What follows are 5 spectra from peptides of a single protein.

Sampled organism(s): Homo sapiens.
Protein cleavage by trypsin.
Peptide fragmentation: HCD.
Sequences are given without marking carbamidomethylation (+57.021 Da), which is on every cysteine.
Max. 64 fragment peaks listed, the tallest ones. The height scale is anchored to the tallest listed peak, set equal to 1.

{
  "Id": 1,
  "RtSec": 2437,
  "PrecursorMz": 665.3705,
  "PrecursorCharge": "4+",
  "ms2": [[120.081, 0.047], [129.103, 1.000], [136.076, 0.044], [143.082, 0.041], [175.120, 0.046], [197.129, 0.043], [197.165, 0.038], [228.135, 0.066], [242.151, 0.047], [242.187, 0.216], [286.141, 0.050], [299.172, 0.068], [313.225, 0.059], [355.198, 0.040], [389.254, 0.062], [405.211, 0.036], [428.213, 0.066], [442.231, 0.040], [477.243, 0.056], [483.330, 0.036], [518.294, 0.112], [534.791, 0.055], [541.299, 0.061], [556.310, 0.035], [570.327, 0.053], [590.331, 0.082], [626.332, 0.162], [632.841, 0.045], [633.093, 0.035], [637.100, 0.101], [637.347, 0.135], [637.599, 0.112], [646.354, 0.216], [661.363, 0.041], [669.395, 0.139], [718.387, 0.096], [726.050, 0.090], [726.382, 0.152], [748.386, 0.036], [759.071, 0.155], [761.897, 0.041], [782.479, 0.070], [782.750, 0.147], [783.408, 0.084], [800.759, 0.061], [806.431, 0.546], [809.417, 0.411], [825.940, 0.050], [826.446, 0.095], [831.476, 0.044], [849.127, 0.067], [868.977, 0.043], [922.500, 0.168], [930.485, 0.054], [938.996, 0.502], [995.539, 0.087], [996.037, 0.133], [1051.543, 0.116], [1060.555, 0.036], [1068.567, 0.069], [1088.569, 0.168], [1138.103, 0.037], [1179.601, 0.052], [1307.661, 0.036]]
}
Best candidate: LKAAVGELPEKSKQQEIYQELTR
Chance of being right: 99%
Matched peaks: 136.076 = Y immonium, 143.082 = internal AA, 175.120 = y1, 228.135 = internal AVG, 242.151 = internal AAV, 242.187 = b2, 286.141 = internal VGE, 299.172 = internal AAVG, 313.225 = b3, 355.198 = internal PEK, 389.254 = y3, 405.211 = y6++, 442.231 = internal PEKS, 483.330 = b5, 518.294 = y4, 570.327 = internal PEKSK, 626.332 = y15+++, 637.100 = y22++++, 637.347 = y22++++ isotope, 637.599 = y22++++ 2nd isotope, 646.354 = y5, 669.395 = b7, 718.387 = y11++, 726.050 = y18+++, 726.382 = y18+++ isotope, 759.071 = y19+++, 761.897 = y12++, 782.479 = b8, 782.750 = y20+++, 806.431 = y21+++, 809.417 = y6, 825.940 = y13++, 826.446 = y13++ isotope, 849.127 = y22+++, 868.977 = b16++, 922.500 = y7, 930.485 = y15-NH3++, 938.996 = y15++, 995.539 = y16++, 996.037 = y16++ isotope, 1051.543 = y8, 1088.569 = y18++, 1138.103 = y19++, 1179.601 = y9, 1307.661 = y10

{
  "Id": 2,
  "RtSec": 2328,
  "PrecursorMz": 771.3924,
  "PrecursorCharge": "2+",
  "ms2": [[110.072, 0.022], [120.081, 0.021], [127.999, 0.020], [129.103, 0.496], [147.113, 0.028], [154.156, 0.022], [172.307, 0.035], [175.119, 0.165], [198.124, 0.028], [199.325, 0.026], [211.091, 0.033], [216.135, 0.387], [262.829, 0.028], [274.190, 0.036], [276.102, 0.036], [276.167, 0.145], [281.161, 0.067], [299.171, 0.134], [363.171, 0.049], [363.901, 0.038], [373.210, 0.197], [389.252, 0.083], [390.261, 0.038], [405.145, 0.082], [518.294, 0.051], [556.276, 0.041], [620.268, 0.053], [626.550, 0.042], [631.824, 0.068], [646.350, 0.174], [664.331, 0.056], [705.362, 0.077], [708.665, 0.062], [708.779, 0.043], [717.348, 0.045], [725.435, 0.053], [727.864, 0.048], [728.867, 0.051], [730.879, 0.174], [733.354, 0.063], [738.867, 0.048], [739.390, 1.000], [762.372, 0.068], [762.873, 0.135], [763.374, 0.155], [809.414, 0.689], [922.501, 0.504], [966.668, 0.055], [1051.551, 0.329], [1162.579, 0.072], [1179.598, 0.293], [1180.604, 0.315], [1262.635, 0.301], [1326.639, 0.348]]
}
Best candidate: SKM[+15.9949]QEIYQELTR
Chance of being right: 99%
Matched peaks: 175.119 = y1, 198.124 = b2-H2O, 216.135 = b2, 276.102 = internal M[+15.9949]Q, 276.167 = y2, 299.171 = b3-CH4SO, 363.171 = b3, 389.252 = y3, 405.145 = internal M[+15.9949]QE, 518.294 = y4, 556.276 = b5-CH4SO, 620.268 = b5, 646.350 = y5, 705.362 = a6, 727.864 = y11++, 733.354 = b6, 739.390 = precursor-CH4SO++, 762.372 = precursor-H2O++, 762.873 = precursor-NH3++, 763.374 = precursor-NH3++ isotope, 809.414 = y6, 922.501 = y7, 1051.551 = y8, 1162.579 = y9-NH3, 1179.598 = y9, 1180.604 = y9 isotope, 1262.635 = y10-CH4SO, 1326.639 = y10

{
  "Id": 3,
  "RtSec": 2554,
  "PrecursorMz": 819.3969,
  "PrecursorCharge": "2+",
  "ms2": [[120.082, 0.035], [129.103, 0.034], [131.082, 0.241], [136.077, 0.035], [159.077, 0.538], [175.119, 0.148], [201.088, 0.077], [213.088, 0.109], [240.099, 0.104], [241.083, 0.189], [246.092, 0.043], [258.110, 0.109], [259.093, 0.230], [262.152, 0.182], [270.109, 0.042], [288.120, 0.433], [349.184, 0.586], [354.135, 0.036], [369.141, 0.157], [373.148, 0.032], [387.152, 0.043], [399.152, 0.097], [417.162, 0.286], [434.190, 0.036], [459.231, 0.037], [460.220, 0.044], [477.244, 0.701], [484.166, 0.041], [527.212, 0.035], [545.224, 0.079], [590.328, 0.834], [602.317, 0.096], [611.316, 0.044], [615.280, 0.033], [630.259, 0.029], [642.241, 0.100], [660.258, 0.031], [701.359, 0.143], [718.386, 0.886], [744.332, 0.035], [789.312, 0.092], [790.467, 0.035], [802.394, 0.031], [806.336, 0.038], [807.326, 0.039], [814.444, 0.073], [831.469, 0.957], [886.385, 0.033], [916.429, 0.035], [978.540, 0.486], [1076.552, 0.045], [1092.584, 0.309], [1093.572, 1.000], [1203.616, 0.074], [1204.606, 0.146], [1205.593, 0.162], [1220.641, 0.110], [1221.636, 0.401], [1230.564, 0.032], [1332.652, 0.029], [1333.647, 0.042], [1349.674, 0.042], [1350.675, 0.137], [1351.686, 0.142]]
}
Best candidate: SAEEQN[+0.9840]FLQLQSSR
Chance of being right: 99%
Matched peaks: 120.082 = F immonium, 131.082 = a2, 159.077 = b2, 175.119 = y1, 201.088 = internal AE, 240.099 = internal EQ-H2O, 241.083 = internal EE-H2O, 258.110 = internal EQ, 259.093 = internal EE, 262.152 = y2, 270.109 = b3-H2O, 288.120 = b3, 349.184 = y3, 369.141 = internal EEQ-H2O, 387.152 = internal EEQ, 399.152 = b4-H2O, 417.162 = b4, 459.231 = y4-H2O, 460.220 = y4-NH3, 477.244 = y4, 527.212 = b5-H2O, 545.224 = b5, 590.328 = y5, 602.317 = y10-H2O++, 611.316 = y10++, 642.241 = b6-H2O, 701.359 = y6-NH3, 718.386 = y6, 789.312 = b7-H2O, 807.326 = b7, 814.444 = y7-NH3, 831.469 = y7, 978.540 = y8, 1076.552 = y9-NH3, 1093.572 = y9, 1203.616 = y10-H2O, 1204.606 = y10-NH3, 1221.636 = y10, 1332.652 = y11-H2O, 1333.647 = y11-NH3, 1350.675 = y11, 1351.686 = y11 isotope

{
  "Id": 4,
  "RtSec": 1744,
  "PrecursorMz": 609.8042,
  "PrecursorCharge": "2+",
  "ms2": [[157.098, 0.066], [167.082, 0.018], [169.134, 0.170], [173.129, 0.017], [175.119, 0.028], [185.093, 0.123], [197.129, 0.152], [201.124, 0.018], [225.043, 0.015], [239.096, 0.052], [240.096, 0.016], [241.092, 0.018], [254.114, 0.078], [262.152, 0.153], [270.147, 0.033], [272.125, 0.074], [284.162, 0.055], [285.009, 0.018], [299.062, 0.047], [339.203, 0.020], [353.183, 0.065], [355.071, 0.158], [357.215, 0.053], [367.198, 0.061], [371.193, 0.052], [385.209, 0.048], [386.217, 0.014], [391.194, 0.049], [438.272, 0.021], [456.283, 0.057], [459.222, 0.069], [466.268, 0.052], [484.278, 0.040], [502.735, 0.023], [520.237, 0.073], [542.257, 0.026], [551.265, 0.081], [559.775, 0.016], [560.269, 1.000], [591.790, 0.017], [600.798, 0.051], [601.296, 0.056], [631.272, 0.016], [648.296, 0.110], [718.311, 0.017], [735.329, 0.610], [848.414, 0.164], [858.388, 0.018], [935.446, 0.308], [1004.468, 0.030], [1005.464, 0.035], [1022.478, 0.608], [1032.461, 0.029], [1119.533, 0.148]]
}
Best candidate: VPSSISQEQ[+0.9840]SR
Chance of being right: 99%
Matched peaks: 157.098 = internal PS-CO, 167.082 = internal PS-H2O, 169.134 = a2, 173.129 = internal SI-CO, 175.119 = y1, 185.093 = internal PS, 197.129 = b2, 201.124 = internal SI, 254.114 = internal PSS-H2O, 262.152 = y2, 272.125 = internal PSS, 284.162 = b3, 353.183 = b4-H2O, 371.193 = b4, 385.209 = internal PSSI, 391.194 = y3, 456.283 = a5, 459.222 = y8-H2O++, 466.268 = b5-H2O, 484.278 = b5, 502.735 = y9-H2O++, 520.237 = y4, 551.265 = y10-H2O++, 560.269 = y10++, 600.798 = precursor-H2O++, 601.296 = precursor-NH3++, 631.272 = y5-NH3, 648.296 = y5, 735.329 = y6, 848.414 = y7, 935.446 = y8, 1004.468 = y9-H2O, 1005.464 = y9-H2O isotope, 1022.478 = y9, 1119.533 = y10

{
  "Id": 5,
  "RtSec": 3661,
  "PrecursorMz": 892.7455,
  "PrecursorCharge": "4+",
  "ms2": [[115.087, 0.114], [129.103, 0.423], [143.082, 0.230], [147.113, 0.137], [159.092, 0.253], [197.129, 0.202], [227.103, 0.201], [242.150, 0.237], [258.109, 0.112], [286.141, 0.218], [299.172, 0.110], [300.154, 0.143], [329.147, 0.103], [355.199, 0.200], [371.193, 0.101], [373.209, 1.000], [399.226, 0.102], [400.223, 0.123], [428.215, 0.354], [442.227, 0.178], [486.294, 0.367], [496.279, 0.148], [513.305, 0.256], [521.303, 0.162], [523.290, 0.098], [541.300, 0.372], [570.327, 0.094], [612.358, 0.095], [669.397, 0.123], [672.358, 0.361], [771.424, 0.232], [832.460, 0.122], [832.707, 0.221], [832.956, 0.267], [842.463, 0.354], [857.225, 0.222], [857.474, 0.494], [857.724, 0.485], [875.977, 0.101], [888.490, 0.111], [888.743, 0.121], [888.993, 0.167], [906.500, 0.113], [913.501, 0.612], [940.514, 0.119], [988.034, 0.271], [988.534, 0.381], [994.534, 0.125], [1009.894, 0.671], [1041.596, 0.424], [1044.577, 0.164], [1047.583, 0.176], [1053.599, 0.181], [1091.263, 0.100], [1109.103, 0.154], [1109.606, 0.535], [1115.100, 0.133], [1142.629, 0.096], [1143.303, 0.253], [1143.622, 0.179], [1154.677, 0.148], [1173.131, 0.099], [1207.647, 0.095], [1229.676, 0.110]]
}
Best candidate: AAVGELPEKSKLQEIYQELTWLKAAVGELPEK
Chance of being right: 99%
Matched peaks: 115.087 = a2, 129.103 = y1-H2O, 143.082 = b2, 147.113 = y1, 159.092 = W immonium, 227.103 = internal PE, 242.150 = b3, 258.109 = internal QE, 286.141 = internal VGE, 299.172 = b4, 300.154 = internal GEL, 355.199 = y3-H2O, 371.193 = internal LQE, 373.209 = y3, 399.226 = internal VGEL, 400.223 = a5, 428.215 = b5, 486.294 = y4, 513.305 = a6, 521.303 = y10++, 523.290 = b6-H2O, 541.300 = b6, 570.327 = internal PEKSK, 612.358 = b12++, 672.358 = y6, 771.424 = y7, 832.460 = y29++++, 832.707 = y29++++ isotope, 832.956 = y29++++ 2nd isotope, 842.463 = y8, 857.225 = y30++++, 857.474 = y30++++ isotope, 857.724 = y30++++ 2nd isotope, 888.490 = precursor-NH3++++, 888.743 = precursor-NH3++++ isotope, 888.993 = precursor-NH3++++ 2nd isotope, 906.500 = y16++, 913.501 = y9, 988.034 = y17++, 988.534 = y17++ isotope, 1009.894 = y26+++, 1041.596 = y10, 1044.577 = y18++, 1047.583 = y27+++, 1109.103 = y19++, 1109.606 = y29+++, 1142.629 = y30+++, 1154.677 = y11, 1173.131 = y20++, 1207.647 = b21++, 1229.676 = y21++

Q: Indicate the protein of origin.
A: CD209 antigen (CD209, Q9NNX6).

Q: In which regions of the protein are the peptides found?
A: VPSSISQEQSR (63-73), AAVGELPEKSKLQEIYQELTWLKAAVGELPEK (132-163), SKMQEIYQELTR (164-175), LKAAVGELPEKSKQQEIYQELTR (176-198), SAEEQNFLQLQSSR (296-309).

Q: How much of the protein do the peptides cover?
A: 92 of 404 residues, which is 23%.